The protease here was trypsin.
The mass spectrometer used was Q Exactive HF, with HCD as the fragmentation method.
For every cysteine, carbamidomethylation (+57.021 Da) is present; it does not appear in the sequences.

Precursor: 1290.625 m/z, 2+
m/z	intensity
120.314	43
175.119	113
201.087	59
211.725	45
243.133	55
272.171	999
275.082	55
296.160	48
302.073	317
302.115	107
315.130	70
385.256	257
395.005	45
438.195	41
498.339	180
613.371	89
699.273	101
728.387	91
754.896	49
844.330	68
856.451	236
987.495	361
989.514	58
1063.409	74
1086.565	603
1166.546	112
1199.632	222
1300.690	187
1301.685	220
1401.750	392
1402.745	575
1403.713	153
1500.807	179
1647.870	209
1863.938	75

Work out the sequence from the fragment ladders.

The precursor appears at m/z 1290.625 with charge 2+; its neutral mass is 2579.235 Da.

y series, C-terminal end first, starting from the mass of water plus a proton (19.018):
y1 175.119: +156.101 = R
y2 272.171: +97.052 = P
y3 385.256: +113.085 = L/I
y4 498.339: +113.083 = L/I
y5 613.371: +115.032 = D
y6 728.387: +115.016 = D
y7 856.451: +128.064 = Q
y8 987.495: +131.044 = M
y9 1086.565: +99.070 = V
y10 1199.632: +113.067 = L/I
y11 1300.690: +101.058 = T
y12 1401.750: +101.060 = T
y13 1500.807: +99.057 = V
y14 1647.870: +147.063 = F
y16 1863.938: +216.068 = possibly D + T, or E + S (order not shown)
Step from the last y ion to MH+: 716.30 = an unread stretch

These singly charged ions give only part of the sequence: (716.30 Da)(216.068 Da)FVTTLVMQDDLLPR. I and L are not distinguished.

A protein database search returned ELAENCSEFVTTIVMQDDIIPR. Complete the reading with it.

The gap of 716.30 is ELAENC[Carbamidomethyl], calculated 716.280.
The gap of 216.068 is SE, calculated 216.075.
The peptide's calculated mass is 2579.225 Da.

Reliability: 99%
Fragment annotation: {"175.119": "y1", "272.171": "y2", "385.256": "y3", "498.339": "y4", "613.371": "y5", "728.387": "y6", "856.451": "y7", "987.495": "y8", "1086.565": "y9", "1199.632": "y10", "1300.690": "y11", "1401.750": "y12", "1500.807": "y13", "1647.870": "y14", "1863.938": "y16", "243.133": "b2", "296.160": "b3-H2O", "699.273": "b6-H2O", "1063.409": "b9-NH3", "201.087": "int(AE)", "275.082": "int(NC)", "315.130": "int(AEN)", "1301.685": "y11 iso1", "1402.745": "y12 iso1"}